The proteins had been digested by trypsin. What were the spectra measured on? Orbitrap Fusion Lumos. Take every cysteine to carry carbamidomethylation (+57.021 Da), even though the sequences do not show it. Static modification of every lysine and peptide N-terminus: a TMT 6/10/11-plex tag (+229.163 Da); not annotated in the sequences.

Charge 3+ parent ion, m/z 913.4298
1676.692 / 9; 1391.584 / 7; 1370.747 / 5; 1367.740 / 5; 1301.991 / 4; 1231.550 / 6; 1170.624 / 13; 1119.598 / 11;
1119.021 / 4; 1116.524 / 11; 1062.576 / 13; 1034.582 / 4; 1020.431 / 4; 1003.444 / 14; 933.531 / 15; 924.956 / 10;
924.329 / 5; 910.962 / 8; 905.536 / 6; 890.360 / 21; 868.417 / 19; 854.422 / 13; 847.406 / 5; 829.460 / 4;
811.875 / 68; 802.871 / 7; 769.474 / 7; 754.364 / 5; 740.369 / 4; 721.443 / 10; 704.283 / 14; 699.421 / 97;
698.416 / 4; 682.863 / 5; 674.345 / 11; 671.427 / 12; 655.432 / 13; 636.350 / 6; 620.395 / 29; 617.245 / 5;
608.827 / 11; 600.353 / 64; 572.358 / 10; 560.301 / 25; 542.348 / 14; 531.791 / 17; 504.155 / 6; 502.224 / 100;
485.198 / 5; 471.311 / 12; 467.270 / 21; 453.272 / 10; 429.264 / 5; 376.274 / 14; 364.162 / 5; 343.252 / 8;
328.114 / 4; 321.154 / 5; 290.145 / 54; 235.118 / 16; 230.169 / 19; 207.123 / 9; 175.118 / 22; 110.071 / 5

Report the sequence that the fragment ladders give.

The precursor, m/z 913.4298 with charge state 3+, has neutral mass 2737.268 Da.

With water plus a proton (19.018) as the starting point, the y ladder from the C-terminus reads:
y1 175.118: +156.100 = R
y2 290.145: +115.027 = D
y4 502.224: +212.079 = a gap that may be D + P (this step gives no order)
y5 617.245: +115.021 = D
y6 704.283: +87.038 = S
y7 890.360: +186.077 = W
y8 1003.444: +113.084 = L/I
y9 1116.524: +113.080 = L/I
y10 1231.550: +115.026 = D
y11 1391.584: +160.034 = C(+57.02)
y(n) 1676.692: +285.108 = an open gap
Going from the last y ion to the whole peptide (MH+): 1061.58 = an open gap

Take a proton (1.007) as the start and read the b series from the N-terminus:
b1 343.252: +342.245 = L/I with the terminal +229.16
b2 471.311: +128.059 = Q
b3 600.353: +129.042 = E
b4 699.421: +99.068 = V
b6 933.531: +234.110 = a gap that may be A + Y, or F + S, or H + P (this step gives no order)
b7 1062.576: +129.045 = E
b8 1119.598: +57.022 = G

Given the precursor mass, the b ion at 1119.598 and the y ion at 1391.584 break bonds that are 228.10 apart: a gap that may be D + L/I, or E + V, or M + P, or N + N (this step gives no order)

From these steps alone: LQEV[234.110 Da]EG[228.10 Da]CDLLWSD[212.079 Da]DR. Read L as L or I.

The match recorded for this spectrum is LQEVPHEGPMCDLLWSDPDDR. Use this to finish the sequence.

234.110: PH, 234.112 by calculation
228.10: PM, 228.093 by calculation
212.079: PD, 212.080 by calculation
Calculated mass 2737.268 Da; observed 2737.268 Da.

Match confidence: confident, 99%
Annotation:
110.071: immonium H
175.118: y1
207.123: int PH-CO
230.169: whole tag
235.118: int PH
290.145: y2
328.114: int DPD
343.252: b1
364.162: int PHE
467.270: b6^2
471.311: b2
485.198: y4-NH3
502.224: y4
504.155: int PMCD
531.791: b7^2
560.301: b8^2
572.358: a3
600.353: b3
608.827: b9^2
617.245: y5
671.427: a4
674.345: b10^2
699.421: b4
704.283: y6
754.364: b11^2
802.871: b12-H2O^2
811.875: b12^2
868.417: b13^2
890.360: y7
905.536: a6
924.956: b14^2
933.531: b6
1003.444: y8
1020.431: y17^2
1034.582: a7
1062.576: b7
1116.524: y9
1119.021: b17^2
1119.598: b8
1231.550: y10
1391.584: y11
1676.692: y14
Probably co-isolated: QALLNQTGDVTPEGTYVTPFK, 3+, precursor 913.17. Ions: y1 376.274, b2 429.264, b3 542.348, y3 620.395, b4 655.432, y4 721.443, b5 769.474, b9 1170.624, y10 1367.740, b11 1370.747